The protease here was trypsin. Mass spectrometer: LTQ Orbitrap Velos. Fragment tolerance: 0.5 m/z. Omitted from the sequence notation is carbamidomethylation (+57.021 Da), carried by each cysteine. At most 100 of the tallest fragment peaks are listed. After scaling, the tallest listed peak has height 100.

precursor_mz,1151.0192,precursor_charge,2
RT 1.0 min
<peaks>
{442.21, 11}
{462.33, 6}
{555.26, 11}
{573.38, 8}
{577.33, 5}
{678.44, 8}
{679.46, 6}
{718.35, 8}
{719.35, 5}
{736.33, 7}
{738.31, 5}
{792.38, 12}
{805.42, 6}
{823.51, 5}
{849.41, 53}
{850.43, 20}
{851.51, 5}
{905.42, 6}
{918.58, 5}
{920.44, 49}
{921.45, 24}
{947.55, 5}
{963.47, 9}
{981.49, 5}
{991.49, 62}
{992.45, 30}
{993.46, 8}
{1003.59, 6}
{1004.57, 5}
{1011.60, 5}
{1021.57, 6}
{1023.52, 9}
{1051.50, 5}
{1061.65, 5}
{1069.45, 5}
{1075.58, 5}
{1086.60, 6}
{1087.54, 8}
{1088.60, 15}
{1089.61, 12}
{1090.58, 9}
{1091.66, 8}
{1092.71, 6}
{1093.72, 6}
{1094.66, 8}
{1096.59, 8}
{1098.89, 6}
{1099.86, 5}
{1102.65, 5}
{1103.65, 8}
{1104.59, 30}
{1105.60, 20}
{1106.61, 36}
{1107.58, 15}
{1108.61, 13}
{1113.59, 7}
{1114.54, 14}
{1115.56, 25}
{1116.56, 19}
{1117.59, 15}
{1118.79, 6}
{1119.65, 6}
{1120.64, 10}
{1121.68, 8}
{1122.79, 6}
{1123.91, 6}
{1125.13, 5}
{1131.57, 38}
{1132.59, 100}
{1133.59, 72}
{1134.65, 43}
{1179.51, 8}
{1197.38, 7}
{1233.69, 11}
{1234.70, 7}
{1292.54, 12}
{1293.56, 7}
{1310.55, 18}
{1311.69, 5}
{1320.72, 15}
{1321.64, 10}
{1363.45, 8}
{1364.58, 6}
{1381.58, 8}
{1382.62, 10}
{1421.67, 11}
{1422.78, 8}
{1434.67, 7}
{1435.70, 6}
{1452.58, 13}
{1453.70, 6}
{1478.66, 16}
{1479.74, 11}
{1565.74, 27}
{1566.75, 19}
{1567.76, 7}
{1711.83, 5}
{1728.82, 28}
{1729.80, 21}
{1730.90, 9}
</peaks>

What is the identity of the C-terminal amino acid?
R, arginine.

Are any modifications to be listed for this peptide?
The answer is no.

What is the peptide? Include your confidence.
{"EGSDAIYSGTSEIAAGNTDLSSR": "99%"}

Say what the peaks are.
b5-H2O (442.21), y4 (462.33), b6-H2O (555.26), b6 (573.38), y5 (577.33), y6 (678.44), b7-H2O (718.35), b7 (736.33), y7 (792.38), b8-H2O (805.42), y8 (849.41), y8 isotope (850.43), y9 (920.44), y9 isotope (921.45), b10-H2O (963.47), b10 (981.49), y10 (991.49), y10 isotope (992.45), y11-NH3 (1087.54), y11 (1104.59), y11 isotope (1105.60), b12-H2O (1179.51), b12 (1197.38), y12 (1233.69), y12 isotope (1234.70), b13-H2O (1292.54), b13-H2O isotope (1293.56), b13 (1310.55), b13 isotope (1311.69), y13 (1320.72), y13 isotope (1321.64), b14 (1381.58), y14 (1421.67), y14 isotope (1422.78), b15-H2O (1434.67), b15-H2O isotope (1435.70), b15 (1452.58), b15 isotope (1453.70), y15 (1478.66), y15 isotope (1479.74), y16 (1565.74), y16 isotope (1566.75), y17-NH3 (1711.83), y17 (1728.82), y17 isotope (1729.80)

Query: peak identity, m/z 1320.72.
m/z 1320.72 corresponds to y13, i.e. the last 13 residues (SEIAAGNTDLSSR), charge 1+.

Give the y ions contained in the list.
y4, y5, y6, y7, y8, y9, y10, y11, y12, y13, y14, y15, y16 and y17.

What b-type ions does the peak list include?
b6, b7, b10, b12, b13, b14 and b15.

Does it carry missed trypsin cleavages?
None were missed.